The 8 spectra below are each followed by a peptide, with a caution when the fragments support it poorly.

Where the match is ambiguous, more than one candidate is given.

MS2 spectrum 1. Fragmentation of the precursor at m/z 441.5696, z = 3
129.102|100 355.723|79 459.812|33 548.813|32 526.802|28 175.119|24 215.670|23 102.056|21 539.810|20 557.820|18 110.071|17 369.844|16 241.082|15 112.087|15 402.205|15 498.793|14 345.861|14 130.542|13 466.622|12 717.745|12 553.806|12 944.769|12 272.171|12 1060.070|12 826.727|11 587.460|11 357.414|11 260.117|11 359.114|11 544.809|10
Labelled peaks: -
Matches: no reliable match
Neutral mass: 1321.687 Da

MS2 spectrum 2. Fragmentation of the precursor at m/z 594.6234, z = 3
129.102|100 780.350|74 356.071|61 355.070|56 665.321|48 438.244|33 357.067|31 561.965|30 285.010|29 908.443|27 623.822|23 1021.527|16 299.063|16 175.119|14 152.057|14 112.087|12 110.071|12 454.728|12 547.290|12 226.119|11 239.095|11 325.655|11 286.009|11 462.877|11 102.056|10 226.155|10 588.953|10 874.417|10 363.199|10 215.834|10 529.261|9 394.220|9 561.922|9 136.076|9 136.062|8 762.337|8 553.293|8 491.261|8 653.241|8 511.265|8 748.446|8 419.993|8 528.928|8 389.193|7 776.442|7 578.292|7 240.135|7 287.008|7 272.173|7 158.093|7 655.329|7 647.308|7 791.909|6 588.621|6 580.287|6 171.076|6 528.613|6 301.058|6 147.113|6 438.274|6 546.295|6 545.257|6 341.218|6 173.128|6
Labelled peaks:
175.119	y1+
363.199	y3+
491.261	y4+
578.292	y5+
665.321	y6+
780.350	y7+
908.443	y8+
454.728	y8++
1021.527	y9+
511.265	y9++
623.822	y11++
874.417	b7+
158.093	y1-NH3+
647.308	y6-H2O+
762.337	y7-H2O+
438.244	b4-H3PO4+
776.442	b7-H3PO4+
561.965	precursor-H3PO4+++
588.621	precursor-H2O+++
588.953	precursor-NH3+++
112.087	immonium R-NH3
Matches:
  TPRT[Phospho]PQLKDSSQTSR	more likely than not
  T[Phospho]PRTPQLKDSSQTSR	less likely
Protein match: La-related protein 1 (LARP1, Q6PKG0)
Neutral mass: 1780.848 Da

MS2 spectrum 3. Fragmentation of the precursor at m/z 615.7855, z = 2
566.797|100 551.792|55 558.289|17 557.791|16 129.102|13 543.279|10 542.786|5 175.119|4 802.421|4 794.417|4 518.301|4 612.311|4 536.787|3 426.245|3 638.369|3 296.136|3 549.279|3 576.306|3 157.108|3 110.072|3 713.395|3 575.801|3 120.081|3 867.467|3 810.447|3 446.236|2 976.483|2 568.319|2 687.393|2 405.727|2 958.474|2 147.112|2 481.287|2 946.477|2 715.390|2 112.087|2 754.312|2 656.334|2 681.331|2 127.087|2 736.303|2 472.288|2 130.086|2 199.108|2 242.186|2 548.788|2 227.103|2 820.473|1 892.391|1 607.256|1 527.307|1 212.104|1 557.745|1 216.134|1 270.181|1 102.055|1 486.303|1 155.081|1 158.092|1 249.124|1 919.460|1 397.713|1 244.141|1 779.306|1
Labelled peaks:
175.119	y1+
481.287	b5+
568.319	b6+
715.390	b7+
802.421	b8+
157.108	y1-H2O+
158.092	y1-NH3+
244.141	y2-H3PO4+
919.460	y9-H3PO4+
976.483	y10-H3PO4+
958.474	b10-H3PO4+
687.393	a7+
566.797	precursor-H3PO4++
212.104	int. GGP
112.087	immonium R-NH3
120.081	immonium F
Matches:
  RGGPISFSSS[Phospho]R	more likely than not
  RGGPISFSS[Phospho]SR	less likely
Protein match: Myosin-10 (MYH10, P35580)
Neutral mass: 1229.556 Da

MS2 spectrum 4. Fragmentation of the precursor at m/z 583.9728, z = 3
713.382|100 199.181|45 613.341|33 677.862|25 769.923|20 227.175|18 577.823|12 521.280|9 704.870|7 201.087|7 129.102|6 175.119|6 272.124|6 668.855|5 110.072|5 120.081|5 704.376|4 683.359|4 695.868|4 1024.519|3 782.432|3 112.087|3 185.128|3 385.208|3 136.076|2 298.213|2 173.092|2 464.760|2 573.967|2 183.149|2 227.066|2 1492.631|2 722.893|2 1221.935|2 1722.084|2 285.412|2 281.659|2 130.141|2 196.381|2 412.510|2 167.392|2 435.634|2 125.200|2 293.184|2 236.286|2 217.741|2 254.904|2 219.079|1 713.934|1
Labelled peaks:
175.119	y1+
227.175	b2+
298.213	b3+
521.280	y9-H3PO4++
577.823	y10-H3PO4++
613.341	y11-H3PO4++
677.862	y12-H3PO4++
713.382	y13-H3PO4++
769.923	y14-H3PO4++
695.868	b13-H2O++
199.181	a2+
173.092	int. AE-CO
185.128	int. LA
201.087	int. AE
272.124	int. AEA
385.208	int. LAEA
112.087	immonium R-NH3
Matches:
  LLAEALNQVTQRAS[Phospho]R	more likely than not
  LLAEALNQVT[Phospho]QRASR	less likely
Protein match: Protein kinase C delta type (PRKCD, Q05655)
Neutral mass: 1748.897 Da

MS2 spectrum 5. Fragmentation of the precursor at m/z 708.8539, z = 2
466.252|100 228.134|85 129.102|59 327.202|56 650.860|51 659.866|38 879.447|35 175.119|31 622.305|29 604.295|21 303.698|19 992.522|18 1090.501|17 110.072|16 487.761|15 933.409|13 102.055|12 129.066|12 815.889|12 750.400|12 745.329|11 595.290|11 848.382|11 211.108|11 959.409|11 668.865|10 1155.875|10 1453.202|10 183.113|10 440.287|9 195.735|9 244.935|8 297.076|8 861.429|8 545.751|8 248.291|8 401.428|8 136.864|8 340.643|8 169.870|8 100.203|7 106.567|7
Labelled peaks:
175.119	y1+
466.252	y4+
848.382	y7+
1090.501	y9+
545.751	y9++
595.290	y10++
228.134	b2+
327.202	b3+
440.287	b4+
622.305	y6-H3PO4+
750.400	y7-H3PO4+
879.447	y8-H3PO4+
959.409	y8-H2O+
992.522	y9-H3PO4+
211.108	b2-NH3+
659.866	precursor-H3PO4++
102.055	immonium E
110.072	immonium H
Matches:
  LNVLEKSS[Phospho]PGHR	highly likely
  LNVLEKS[Phospho]SPGHR	less likely
Protein match: Elongation factor 1-delta (EEF1D, P29692)
Neutral mass: 1415.693 Da

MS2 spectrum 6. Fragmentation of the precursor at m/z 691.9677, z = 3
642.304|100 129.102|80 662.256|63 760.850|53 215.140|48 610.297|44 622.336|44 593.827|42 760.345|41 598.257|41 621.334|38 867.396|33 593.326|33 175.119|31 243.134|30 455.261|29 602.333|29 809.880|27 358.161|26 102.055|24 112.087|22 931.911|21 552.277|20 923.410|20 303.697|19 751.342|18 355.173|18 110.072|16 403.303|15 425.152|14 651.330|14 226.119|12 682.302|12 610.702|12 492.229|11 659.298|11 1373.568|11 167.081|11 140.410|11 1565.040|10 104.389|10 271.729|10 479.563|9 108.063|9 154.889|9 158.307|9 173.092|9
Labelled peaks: -
Matches: none found
Neutral mass: 2072.881 Da

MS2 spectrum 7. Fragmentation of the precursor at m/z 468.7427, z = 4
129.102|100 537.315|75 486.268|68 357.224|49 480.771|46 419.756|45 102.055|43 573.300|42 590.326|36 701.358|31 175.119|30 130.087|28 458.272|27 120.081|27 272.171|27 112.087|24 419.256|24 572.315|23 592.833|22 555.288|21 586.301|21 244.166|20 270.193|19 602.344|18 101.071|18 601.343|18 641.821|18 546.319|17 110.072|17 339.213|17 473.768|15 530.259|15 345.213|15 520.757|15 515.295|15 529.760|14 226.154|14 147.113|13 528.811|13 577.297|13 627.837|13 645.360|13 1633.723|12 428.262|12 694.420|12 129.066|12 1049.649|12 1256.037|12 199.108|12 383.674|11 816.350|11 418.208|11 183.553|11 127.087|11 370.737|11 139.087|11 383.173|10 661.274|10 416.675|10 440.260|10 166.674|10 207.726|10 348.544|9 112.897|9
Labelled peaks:
147.113	y1+
345.213	y3+
529.760	y8++
586.301	y9++
270.193	b2+
357.224	b3+
486.268	b4+
573.300	b5+
701.358	b6+
129.102	y1-H2O+
130.087	y1-NH3+
480.771	y8-H3PO4++
520.757	y8-H2O++
537.315	y9-H3PO4++
577.297	y9-H2O++
601.343	y10-H3PO4++
641.821	y10-NH3++
127.087	b2-NH3++
339.213	b3-H2O+
555.288	b5-H2O+
458.272	a4+
199.108	int. PT
101.071	immonium Q
102.055	immonium E
112.087	immonium R-NH3
120.081	immonium F
530.259	y8++ isotope
Matches:
  RLSESQLSFRRS[Phospho]PTK	highly likely
  RLSESQLS[Phospho]FRRSPTK	less likely
Protein match: RNA-binding protein 14 (RBM14, Q96PK6)
Neutral mass: 1870.942 Da

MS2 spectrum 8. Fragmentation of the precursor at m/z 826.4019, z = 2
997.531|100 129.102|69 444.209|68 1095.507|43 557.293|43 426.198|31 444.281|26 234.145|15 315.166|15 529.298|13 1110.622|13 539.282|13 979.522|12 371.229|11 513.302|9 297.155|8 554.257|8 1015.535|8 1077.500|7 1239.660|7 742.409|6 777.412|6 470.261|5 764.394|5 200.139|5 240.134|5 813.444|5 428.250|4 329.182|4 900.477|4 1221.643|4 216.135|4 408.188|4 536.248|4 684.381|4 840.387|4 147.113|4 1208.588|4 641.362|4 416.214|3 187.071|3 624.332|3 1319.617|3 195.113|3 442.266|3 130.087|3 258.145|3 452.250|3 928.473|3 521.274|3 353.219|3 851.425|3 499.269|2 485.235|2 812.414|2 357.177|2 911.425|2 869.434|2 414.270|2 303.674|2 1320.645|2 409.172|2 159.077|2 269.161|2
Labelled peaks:
147.113	y1+
234.145	y2+
444.281	y4+
840.387	y7+
911.425	y8+
1095.507	y10+
1208.588	y11+
187.071	b2+
315.166	b3+
444.209	b4+
557.293	b5+
812.414	b8+
129.102	y1-H2O+
130.087	y1-NH3+
216.135	y2-H2O+
513.302	y5-H3PO4+
641.362	y6-H3PO4+
742.409	y7-H3PO4+
813.444	y8-H3PO4+
900.477	y9-H3PO4+
997.531	y10-H3PO4+
1077.500	y10-H2O+
499.269	y10-H3PO4++
1110.622	y11-H3PO4+
1239.660	y12-H3PO4+
1319.617	y12-H2O+
684.381	y13-H3PO4++
297.155	b3-H2O+
426.198	b4-H2O+
539.282	b5-H2O+
159.077	a2+
416.214	a4+
529.298	a5+
777.412	precursor-H3PO4++
200.139	int. AK
240.134	int. KE-H2O
258.145	int. KE
329.182	int. AKE
353.219	int. KEI-H2O
357.177	int. PSAT
371.229	int. KEI
442.266	int. AKEI
485.235	int. PSATQ
Matches:
  DAKEIPSATQS[Phospho]PISK	highly likely
Protein match: Myb-binding protein 1A (MYBBP1A, Q9BQG0)
Neutral mass: 1650.789 Da

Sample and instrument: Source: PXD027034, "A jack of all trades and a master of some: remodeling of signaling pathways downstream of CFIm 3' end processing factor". Sample: Homo sapiens. The study examines the signalling pathways downstream of the mammalian 3' end processing factor CFIm. Human cell lines with siRNA knockdown or stable overexpression of CFIm25 (NUDT21) or CFIm68 (CPSF6) were profiled by multi-omics, including TMT-labelled proteome and phosphoproteome analysis. These runs are phosphopeptide-enriched TMT pools that each combine several conditions. Urea lysis, reduction and alkylation, Lys-C/trypsin digestion, C18 desalting, TMT 6-plex labelling, IMAC phosphopeptide enrichment; nano-LC C18 90 min gradient, Q Exactive HF, top-10 data-dependent acquisition. The peptides were measured on Q Exactive HF.